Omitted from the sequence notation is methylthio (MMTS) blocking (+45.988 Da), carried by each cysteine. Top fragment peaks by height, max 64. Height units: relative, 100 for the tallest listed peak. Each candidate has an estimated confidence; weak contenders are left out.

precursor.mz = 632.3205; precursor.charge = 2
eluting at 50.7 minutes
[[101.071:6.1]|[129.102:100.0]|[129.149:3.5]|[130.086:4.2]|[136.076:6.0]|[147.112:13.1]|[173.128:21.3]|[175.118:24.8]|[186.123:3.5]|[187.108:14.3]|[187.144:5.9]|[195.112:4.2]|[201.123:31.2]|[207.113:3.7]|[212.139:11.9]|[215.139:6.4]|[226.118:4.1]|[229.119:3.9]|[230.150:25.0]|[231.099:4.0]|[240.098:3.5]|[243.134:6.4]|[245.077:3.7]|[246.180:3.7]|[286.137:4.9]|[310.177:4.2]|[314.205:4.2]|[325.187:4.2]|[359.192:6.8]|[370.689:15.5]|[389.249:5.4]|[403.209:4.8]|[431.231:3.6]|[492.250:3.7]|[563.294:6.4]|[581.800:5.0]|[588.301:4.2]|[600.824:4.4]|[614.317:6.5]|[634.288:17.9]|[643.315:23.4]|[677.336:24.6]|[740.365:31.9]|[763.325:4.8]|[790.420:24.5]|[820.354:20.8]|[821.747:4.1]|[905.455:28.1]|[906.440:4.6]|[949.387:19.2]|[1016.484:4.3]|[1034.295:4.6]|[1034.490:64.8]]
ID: TKEDINASVMR (near certain, 99%)
Formula: C51H90N16O19S
Calculated mass: 1262.6289 Da
Mass error: -1.9 ppm
Explained intensity: 33%
Protein's organism: Saccharomyces cerevisiae
Observed mass: 1262.626 Da
Stretches of unproven order: A7-M10
Peak assignments:
ion	m/z
y1	175.118
y5	563.294
y6	677.336
y7	790.420
y8	905.455
y9	1034.490
y10++	581.800
b2	230.150
b3	359.192
y9-H2O	1016.484
b2-H2O	212.139
Probable co-eluting peptide: SLLEGEGSSGGGGR, charge 2, m/z 631.80; its peaks: b2 201.123, b3 314.205, y8 634.288, y9 763.325, y10 820.354, y11 949.387

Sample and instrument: Sampled organism(s): Saccharomyces cerevisiae. The sample: material: whole cell lysate, affinity pulldown eluate; medium: YPD; time: mid-exponential phase. Protease: trypsin. The instrument was Q Exactive.